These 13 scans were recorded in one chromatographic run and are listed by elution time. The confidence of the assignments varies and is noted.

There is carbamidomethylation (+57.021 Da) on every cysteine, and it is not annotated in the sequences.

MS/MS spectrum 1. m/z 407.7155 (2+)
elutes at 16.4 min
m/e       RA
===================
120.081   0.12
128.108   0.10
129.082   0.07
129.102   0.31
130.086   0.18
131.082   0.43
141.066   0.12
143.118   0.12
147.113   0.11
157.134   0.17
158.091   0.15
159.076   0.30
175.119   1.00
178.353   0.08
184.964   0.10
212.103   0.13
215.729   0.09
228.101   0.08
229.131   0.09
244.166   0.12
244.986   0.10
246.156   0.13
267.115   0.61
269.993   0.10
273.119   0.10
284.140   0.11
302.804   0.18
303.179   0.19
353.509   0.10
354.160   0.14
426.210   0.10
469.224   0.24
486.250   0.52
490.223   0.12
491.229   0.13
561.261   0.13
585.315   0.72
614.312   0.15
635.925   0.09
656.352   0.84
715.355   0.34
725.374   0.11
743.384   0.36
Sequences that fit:
#1 NPPIM[+15.9949]AR	30%
#2 something else	70%
Peak labels: 158.09: y1-NH3, 175.12: y1, 212.10: b2, 229.13: y2-NH3, 246.16: y2

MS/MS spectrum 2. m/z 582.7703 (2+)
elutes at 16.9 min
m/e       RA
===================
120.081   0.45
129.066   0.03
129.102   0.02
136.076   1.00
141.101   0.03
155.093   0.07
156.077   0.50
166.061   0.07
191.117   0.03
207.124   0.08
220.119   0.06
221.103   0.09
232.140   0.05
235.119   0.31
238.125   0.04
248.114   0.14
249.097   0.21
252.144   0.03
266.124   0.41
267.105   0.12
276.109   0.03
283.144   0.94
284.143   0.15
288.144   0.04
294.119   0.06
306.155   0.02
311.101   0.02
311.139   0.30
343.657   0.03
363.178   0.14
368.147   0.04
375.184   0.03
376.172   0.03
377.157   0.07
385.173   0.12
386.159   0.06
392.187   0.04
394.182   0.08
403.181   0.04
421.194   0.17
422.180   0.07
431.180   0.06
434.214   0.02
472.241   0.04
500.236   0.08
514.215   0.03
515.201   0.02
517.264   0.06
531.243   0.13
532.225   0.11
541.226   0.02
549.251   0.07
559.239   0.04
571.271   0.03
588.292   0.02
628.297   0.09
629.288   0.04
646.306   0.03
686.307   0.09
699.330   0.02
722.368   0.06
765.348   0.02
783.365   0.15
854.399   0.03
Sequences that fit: not identified

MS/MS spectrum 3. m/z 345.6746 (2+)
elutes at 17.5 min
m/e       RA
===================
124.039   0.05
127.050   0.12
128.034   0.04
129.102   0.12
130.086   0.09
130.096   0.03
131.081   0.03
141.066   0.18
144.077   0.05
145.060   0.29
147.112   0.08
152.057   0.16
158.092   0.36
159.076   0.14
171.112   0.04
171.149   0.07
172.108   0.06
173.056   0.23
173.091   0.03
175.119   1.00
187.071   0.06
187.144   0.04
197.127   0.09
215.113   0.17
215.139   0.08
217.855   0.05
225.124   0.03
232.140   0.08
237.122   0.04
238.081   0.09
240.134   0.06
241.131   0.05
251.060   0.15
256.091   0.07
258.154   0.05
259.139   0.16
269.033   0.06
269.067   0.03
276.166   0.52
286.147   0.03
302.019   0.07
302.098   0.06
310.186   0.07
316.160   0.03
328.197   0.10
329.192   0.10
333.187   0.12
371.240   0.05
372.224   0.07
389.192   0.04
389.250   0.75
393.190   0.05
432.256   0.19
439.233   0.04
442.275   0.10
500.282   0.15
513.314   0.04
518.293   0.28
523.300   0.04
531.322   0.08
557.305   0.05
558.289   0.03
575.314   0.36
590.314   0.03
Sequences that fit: unknown

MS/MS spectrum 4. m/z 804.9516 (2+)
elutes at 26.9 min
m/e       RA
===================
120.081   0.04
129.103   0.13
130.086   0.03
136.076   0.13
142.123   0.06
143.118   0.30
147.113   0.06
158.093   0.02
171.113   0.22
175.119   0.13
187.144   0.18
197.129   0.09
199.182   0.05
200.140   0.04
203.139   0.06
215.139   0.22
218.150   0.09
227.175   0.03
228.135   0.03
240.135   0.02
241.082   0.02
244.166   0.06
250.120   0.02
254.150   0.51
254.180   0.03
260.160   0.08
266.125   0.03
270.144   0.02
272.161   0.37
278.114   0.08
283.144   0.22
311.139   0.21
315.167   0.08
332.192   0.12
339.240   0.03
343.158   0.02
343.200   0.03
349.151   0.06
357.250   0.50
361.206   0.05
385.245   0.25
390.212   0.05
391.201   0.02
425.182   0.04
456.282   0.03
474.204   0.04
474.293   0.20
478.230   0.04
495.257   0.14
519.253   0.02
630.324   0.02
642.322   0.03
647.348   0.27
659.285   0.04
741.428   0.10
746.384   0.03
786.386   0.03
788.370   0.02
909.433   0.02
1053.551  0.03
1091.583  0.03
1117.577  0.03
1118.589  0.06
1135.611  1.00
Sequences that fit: unidentified

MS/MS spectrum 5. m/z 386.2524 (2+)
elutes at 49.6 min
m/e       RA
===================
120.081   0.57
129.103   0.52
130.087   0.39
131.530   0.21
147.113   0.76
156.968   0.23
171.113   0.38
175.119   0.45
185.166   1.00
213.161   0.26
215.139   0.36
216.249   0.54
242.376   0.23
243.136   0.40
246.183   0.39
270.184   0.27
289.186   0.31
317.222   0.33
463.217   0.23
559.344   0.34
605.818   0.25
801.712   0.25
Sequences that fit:
#1 VIEIAVK	65%
#2 something else	35%
Peak labels: 129.10: y1-H2O, 130.09: y1-NH3, 147.11: y1, 171.11: internal-AV, 185.17: a2, 213.16: b2, 215.14: internal-IE-CO, 243.14: internal-IE, 246.18: y2, 317.22: y3, 559.34: y5

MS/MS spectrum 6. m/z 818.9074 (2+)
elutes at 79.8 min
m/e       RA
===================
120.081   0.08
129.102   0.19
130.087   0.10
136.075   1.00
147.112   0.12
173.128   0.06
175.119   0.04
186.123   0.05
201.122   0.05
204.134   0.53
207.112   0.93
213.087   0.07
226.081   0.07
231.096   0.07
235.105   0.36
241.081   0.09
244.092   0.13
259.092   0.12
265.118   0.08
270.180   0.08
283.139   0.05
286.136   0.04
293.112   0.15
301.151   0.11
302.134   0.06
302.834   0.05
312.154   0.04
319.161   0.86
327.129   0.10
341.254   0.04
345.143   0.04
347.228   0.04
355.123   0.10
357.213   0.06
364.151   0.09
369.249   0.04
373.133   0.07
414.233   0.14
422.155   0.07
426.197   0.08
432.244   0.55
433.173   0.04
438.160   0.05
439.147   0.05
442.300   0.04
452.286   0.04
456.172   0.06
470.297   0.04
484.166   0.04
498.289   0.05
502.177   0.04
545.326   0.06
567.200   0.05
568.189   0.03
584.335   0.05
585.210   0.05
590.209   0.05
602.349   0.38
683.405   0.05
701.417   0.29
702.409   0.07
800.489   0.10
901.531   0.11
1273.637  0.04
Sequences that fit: no peptide assigned

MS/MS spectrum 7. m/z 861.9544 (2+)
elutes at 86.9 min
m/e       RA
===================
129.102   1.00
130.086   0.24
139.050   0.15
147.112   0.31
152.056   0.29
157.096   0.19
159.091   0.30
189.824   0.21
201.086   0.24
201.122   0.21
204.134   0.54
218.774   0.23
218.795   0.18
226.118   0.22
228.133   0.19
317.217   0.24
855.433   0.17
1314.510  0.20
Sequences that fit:
#1 GVAELDNHQLTEVLGK	90%
Mods: none
Elemental formula: C74H123N21O26
Share of listed intensity explained: 58%
Backbone bonds with an ion: 5 of 15
Stretches of unproven order: G1-V2, E4-V13
Peak labels: 129.10: a2, 130.09: y1-NH3, 147.11: y1, 157.10: b2, 201.09: internal-AE, 204.13: y2, 228.13: b3, 317.22: y3

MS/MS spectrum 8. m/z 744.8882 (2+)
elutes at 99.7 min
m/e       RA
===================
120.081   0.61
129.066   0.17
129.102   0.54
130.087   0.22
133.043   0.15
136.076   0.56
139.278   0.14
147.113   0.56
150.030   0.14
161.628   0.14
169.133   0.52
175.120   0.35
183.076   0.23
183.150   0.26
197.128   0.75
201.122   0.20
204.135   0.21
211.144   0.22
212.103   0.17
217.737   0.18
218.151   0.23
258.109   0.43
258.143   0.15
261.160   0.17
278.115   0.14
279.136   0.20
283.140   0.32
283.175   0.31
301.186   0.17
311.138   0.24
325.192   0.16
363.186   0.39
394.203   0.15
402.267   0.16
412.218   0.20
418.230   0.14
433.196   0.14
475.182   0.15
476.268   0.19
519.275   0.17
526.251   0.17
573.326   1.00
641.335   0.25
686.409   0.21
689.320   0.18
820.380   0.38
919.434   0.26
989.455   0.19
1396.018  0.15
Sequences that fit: no peptide assigned

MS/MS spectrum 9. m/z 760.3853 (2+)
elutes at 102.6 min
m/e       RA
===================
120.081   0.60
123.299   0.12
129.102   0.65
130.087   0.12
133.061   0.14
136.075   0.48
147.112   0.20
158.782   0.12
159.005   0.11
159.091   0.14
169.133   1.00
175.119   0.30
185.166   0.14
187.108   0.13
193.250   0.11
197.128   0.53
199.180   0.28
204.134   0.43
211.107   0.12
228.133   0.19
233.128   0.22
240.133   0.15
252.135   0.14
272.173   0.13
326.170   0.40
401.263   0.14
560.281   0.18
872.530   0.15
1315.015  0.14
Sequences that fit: not identified

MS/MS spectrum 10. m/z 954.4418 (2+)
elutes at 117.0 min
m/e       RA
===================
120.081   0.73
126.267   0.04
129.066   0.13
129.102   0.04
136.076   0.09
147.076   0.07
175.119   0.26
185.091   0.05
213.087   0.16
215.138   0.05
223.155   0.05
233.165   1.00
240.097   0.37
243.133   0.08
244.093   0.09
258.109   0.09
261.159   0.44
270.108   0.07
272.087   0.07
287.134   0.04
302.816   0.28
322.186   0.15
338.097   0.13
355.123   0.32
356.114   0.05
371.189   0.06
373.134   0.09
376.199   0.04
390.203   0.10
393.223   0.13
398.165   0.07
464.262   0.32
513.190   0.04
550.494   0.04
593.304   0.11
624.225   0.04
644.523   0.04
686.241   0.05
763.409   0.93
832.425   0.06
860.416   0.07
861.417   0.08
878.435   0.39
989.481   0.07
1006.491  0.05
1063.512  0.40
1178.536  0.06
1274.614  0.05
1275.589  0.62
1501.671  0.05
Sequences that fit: not identified

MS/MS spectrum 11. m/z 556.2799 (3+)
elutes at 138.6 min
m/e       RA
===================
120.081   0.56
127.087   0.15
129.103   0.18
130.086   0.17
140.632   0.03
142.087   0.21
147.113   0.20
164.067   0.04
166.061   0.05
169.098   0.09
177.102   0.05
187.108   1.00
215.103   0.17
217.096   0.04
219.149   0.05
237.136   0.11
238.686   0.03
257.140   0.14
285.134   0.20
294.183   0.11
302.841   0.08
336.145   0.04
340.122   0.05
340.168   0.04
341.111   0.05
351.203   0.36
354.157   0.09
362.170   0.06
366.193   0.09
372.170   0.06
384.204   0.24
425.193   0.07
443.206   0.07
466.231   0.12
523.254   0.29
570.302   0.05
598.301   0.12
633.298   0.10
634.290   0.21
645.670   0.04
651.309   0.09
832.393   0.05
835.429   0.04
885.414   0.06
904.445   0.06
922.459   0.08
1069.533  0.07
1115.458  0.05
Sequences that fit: no reliable match

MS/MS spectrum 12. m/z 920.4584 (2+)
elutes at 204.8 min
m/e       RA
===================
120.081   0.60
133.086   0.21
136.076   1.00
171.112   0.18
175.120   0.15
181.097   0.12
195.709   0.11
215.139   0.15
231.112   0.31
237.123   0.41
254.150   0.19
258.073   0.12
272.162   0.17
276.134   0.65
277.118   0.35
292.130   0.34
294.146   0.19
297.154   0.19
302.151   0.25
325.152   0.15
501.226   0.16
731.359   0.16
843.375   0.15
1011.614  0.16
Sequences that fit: no peptide assigned

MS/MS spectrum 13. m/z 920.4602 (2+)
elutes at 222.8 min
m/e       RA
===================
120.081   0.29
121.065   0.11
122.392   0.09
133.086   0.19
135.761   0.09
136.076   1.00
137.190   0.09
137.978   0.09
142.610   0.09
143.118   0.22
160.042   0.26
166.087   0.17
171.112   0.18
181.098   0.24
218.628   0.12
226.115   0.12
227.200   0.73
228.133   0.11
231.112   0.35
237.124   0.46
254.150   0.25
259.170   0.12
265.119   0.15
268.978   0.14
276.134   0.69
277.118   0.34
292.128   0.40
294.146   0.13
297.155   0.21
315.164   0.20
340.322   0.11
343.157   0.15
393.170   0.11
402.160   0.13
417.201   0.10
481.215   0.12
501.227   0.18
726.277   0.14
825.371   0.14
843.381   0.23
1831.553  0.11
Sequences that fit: unknown

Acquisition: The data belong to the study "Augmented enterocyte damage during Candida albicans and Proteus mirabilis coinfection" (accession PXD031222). The study covers Candida albicans and Proteus mirabilis HI4320. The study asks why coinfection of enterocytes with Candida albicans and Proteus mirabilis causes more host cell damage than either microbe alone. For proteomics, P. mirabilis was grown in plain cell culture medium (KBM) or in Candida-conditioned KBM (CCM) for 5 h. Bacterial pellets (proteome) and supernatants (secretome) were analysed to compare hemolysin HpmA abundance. The sample: strain: HI4320; medium: KBM cell culture medium; treatment: none (unconditioned medium); time: 5 h. Enzymatic digestion was performed using trypsin. Instrument: Q Exactive HF.